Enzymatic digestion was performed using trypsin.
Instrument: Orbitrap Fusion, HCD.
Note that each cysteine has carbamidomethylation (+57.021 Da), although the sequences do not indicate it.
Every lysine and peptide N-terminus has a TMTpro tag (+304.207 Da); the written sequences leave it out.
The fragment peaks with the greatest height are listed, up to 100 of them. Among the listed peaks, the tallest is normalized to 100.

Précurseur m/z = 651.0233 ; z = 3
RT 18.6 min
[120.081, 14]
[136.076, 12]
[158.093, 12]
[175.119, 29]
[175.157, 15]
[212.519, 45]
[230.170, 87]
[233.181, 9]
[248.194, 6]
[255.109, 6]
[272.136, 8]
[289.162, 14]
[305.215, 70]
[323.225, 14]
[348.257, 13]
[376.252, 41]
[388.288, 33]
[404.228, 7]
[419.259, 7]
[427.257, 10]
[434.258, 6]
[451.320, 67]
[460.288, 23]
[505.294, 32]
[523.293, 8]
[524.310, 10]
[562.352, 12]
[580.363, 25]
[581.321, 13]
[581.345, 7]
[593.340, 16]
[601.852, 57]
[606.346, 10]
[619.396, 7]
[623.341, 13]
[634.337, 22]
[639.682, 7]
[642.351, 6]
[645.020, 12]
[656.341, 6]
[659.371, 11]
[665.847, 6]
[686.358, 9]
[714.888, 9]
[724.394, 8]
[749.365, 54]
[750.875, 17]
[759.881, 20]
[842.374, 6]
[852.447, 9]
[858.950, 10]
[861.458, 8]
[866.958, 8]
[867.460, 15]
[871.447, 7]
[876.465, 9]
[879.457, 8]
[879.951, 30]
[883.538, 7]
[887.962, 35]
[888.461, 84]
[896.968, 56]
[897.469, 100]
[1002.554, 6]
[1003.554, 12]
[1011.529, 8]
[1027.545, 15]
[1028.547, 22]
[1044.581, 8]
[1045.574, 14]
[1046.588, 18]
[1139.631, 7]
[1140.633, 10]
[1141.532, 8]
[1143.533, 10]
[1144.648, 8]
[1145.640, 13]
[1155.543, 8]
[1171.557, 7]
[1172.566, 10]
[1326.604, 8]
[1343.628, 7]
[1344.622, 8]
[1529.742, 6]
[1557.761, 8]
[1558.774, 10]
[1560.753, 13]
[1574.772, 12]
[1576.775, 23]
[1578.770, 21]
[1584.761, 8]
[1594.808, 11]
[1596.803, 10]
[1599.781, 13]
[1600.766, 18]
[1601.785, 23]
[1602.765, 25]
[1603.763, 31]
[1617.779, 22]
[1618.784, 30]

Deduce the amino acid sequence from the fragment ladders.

Precursor at m/z 651.0233 and 3+, hence neutral mass 1950.048 Da.

y fragments, read from the C-terminus, starting with one water and one proton (19.018):
y1 451.320: +432.302 = K(+304.21)
y2 580.363: +129.043 = E
y4 883.538: +303.175 = a gap that may be F + R (this step gives no order)
y5 1046.588: +163.050 = Y
What remains between the final y ion and the whole peptide (MH+)? 904.47 = residues not identified by this step

b ions in order from the N-terminus, measured from a proton (1.007):
b1 376.252: +375.245 = A with the terminal +304.21
b2 505.294: +129.042 = E
b3 634.337: +129.043 = E
b4 749.365: +115.028 = D

Joining the ladders at b 749.365 and y 1046.588: 156.11 = R

That gives AEEDRY[303.175]EK; these steps do not settle the rest.

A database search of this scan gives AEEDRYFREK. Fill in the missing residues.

Gap 303.175 -> FR (303.170)
The whole peptide comes to 1950.046 Da, against 1950.048 measured.

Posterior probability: 99%
Ion assignments: 120.081 (imm F); 136.076 (imm Y); 305.215 (intact tag); 348.257 (a1); 376.252 (b1); 451.320 (y1); 505.294 (b2); 562.352 (y2-18); 580.363 (y2); 593.340 (y6-17(2+)); 601.852 (y6(2+)); 606.346 (a3); 623.341 (internal RYFR); 634.337 (b3); 645.020 (precursor-18(3+)); 659.371 (y7(2+)); 686.358 (b8(2+)); 714.888 (y8-18(2+)); 749.365 (b4); 750.875 (b9(2+)); 883.538 (y4); 1046.588 (y5); 1558.774 (y9-17)